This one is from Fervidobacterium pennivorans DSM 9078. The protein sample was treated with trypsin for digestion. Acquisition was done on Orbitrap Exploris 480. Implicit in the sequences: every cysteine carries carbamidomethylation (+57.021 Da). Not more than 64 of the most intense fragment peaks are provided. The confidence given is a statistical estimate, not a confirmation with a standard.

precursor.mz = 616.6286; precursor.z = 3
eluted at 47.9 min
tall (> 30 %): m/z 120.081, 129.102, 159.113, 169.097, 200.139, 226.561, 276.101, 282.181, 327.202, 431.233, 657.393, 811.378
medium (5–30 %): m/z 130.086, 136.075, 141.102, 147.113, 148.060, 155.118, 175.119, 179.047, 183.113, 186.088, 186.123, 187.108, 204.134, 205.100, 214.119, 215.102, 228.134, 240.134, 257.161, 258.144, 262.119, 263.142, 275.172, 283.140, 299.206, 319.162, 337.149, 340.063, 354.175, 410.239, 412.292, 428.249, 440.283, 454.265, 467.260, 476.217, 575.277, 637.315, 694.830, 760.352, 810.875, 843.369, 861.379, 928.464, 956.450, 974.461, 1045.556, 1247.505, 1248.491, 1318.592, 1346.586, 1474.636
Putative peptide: NITMDEWNREANVQK - almost certain, 99%
Elemental formula: C77H122N24O27S | Intensity explained: 27% | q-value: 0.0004 | Protein's organism: Fervidobacterium pennivorans
Marked peaks:
mz,ion
200.139,a2
129.102,y1-H2O
811.378,y13 2+ iso1
228.134,b2
147.113,y1
810.875,y13 2+
258.144,y2-NH3
257.161,y2-H2O
275.172,y2
760.352,y12 2+
130.086,y1-NH3
694.830,y11 2+
637.315,y10 2+
1474.636,b12